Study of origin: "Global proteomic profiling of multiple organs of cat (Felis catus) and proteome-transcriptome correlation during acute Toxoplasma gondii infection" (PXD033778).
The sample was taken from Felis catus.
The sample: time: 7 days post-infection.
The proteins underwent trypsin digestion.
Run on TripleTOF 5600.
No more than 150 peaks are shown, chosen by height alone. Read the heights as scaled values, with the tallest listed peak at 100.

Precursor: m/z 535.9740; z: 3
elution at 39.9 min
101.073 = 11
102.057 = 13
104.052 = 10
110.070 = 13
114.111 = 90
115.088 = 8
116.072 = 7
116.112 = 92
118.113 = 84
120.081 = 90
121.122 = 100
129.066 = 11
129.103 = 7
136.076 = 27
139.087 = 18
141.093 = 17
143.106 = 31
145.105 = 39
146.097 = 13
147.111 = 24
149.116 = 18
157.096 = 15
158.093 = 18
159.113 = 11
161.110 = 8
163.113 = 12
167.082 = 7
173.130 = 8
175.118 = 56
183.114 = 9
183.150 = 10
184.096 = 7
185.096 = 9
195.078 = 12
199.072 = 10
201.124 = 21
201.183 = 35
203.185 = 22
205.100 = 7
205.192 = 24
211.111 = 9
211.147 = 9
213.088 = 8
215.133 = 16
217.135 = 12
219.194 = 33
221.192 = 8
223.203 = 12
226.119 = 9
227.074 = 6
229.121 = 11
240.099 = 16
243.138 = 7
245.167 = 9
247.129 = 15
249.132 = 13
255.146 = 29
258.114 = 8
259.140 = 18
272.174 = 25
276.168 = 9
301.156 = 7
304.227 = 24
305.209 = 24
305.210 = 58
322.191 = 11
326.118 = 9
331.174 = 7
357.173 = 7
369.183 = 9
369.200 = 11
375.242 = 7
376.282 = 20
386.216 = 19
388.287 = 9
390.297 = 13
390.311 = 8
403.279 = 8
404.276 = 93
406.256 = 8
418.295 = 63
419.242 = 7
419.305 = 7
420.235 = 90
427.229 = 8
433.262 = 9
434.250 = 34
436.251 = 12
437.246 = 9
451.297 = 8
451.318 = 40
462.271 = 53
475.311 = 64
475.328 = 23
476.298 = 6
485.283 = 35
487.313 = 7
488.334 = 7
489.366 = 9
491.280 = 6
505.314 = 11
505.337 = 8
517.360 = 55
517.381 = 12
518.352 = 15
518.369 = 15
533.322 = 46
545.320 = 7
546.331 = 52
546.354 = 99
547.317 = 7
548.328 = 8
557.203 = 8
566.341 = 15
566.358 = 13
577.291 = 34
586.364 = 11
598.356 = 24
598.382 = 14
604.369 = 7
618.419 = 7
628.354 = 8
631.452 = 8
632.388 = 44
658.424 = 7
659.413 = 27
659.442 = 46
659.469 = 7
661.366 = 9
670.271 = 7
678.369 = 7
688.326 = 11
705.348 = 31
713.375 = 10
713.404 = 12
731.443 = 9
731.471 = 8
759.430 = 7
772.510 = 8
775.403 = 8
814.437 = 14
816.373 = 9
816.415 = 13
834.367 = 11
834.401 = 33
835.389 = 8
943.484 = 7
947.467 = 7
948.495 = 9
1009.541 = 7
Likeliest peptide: (+304.21)-IGALLEQDSVTR
Conf.: very strong, 99%
Precursor error: -2.4 ppm
Share of listed intensity explained: 33%
Bond coverage: 10 of 11
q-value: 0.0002
Source protein: ADP-ribosylhydrolase ARH3 (ADPRS, A0ABI7ZRU0)
Protein positions: 253-264
Taxon: Felis catus
Measured neutral mass: 1604.900 Da
Ion assignments:
175.118: y1
276.168: y2
462.271: y4
577.291: y5
705.348: y6
834.401: y7
947.467: y8
418.295: b1
475.311: b2
546.354: b3
659.442: b4
772.510: b5
158.093: y1-NH3
259.140: y2-NH3
688.326: y6-NH3
816.373: y7-H2O
390.297: a1
518.352: a3
305.210: cleaved tag
114.111: reporter ion
116.112: reporter ion
118.113: reporter ion
121.122: reporter ion